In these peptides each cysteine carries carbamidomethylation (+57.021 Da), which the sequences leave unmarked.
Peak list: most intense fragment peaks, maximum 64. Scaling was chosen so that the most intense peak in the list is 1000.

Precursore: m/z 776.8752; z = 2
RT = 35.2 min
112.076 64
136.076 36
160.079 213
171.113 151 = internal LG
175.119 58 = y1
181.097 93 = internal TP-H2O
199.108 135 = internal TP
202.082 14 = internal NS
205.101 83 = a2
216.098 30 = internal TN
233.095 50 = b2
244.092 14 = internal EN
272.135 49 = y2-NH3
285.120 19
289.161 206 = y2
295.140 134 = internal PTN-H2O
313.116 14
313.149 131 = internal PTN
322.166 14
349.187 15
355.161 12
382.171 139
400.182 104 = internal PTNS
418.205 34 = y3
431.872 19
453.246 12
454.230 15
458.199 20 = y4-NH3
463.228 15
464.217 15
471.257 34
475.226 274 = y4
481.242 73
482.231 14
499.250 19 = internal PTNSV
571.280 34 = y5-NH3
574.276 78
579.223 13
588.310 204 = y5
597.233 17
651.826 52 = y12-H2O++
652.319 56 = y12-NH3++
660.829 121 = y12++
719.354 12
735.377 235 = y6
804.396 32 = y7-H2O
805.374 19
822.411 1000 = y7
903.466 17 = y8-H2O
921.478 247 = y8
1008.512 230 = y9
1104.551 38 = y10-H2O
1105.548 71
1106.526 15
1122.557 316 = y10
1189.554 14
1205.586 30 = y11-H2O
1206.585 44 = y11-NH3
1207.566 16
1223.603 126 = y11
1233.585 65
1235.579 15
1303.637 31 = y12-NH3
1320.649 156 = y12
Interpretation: MTPTNSVSFLGENR, 0.99
Mods: none; Formula: C65H105N19O23S; Calculated monoisotopic mass: 1551.7351 Da; Cleavages seen: 12 of 13; Protein match: Aprataxin and PNK-like factor (APLF, Q8IW19); Precursor neutral mass: 1551.736 Da

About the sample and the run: Organism: Homo sapiens. Fragmentation type: HCD.